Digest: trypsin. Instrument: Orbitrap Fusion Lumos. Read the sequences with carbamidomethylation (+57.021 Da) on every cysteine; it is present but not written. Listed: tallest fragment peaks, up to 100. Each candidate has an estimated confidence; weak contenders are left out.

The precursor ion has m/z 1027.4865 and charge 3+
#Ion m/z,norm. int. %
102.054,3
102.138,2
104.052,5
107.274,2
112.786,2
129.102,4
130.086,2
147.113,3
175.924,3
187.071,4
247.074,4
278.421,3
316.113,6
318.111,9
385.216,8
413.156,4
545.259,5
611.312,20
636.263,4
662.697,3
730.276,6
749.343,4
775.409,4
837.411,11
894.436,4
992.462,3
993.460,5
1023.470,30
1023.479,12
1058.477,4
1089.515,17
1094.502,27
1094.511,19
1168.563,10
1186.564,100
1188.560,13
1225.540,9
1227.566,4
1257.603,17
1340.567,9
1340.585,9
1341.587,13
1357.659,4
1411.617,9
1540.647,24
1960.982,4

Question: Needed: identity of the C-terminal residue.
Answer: It is lysine (K).

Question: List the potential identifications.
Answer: [Acetyl]-VSRPEPEGEAMDAELAVAPPGCSHLGSFK
Chance of being right: 99%

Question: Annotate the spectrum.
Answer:
- 102.054: immonium E
- 104.052: immonium M
- 129.102: y1-H2O
- 130.086: y1-NH3
- 147.113: y1
- 187.071: int. EG
- 247.074: int. MD
- 316.113: int. EGE
- 318.111: int. AMD
- 385.216: b3
- 545.259: y10(2+)
- 611.312: b5
- 775.409: y7
- 837.411: b7
- 894.436: b8
- 992.462: y9
- 1023.470: b9
- 1089.515: y10
- 1094.511: b10
- 1168.563: y11-H2O
- 1186.564: y11
- 1225.540: b11
- 1257.603: y12
- 1340.585: b12
- 1341.587: b12 iso1
- 1411.617: b13
- 1540.647: b14

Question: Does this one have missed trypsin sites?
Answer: Count: 0.

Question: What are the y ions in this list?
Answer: y1, y7, y9, y10, y11 and y12.

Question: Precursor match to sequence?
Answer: Calculated m/z: 1027.4866; error: -0.1 ppm.